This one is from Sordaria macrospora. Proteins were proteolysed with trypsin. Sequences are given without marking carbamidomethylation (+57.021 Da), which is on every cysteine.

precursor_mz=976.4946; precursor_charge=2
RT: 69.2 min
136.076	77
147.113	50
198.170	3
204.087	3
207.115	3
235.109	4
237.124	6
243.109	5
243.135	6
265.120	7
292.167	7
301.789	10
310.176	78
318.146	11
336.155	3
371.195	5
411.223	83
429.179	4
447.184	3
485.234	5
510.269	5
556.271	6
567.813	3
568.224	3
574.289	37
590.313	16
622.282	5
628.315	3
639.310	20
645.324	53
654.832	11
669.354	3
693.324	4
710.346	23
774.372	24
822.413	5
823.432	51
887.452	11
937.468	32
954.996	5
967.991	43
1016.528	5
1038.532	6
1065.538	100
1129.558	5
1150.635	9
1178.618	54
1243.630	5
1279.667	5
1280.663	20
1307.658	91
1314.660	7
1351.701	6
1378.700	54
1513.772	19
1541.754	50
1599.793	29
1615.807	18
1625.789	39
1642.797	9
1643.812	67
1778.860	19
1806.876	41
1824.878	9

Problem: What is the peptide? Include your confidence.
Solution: [-17.0265]-QLREEALNQLEAYTYK
How sure: secure, 99%
Lower-ranked matches: none close

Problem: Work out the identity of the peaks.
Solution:
1065.538  b9
1307.658  b11
411.223  y3
310.176  y2
136.076  immonium Y
1378.700  b12
1178.618  b10
645.324  y5
823.432  b7
147.113  y1
1541.754  b13
967.991  precursor-NH3 2+
1625.789  b14-NH3
574.289  y4
937.468  b8
774.372  y6
710.346  b6
639.310  b5
1513.772  a13
887.452  y7
318.146  int. AYT-H2O
1642.797  b14
292.167  y2-H2O
265.120  int. YT
556.271  y4-H2O
243.135  int. LE
237.124  int. YT-CO
622.282  b5-NH3
485.234  int. NQLE
510.269  b4
1279.667  a11
243.109  int. NQ
371.195  int. QLE
1129.558  y9
693.324  b6-NH3
235.109  int. AY
336.155  int. AYT
207.115  b2-H2O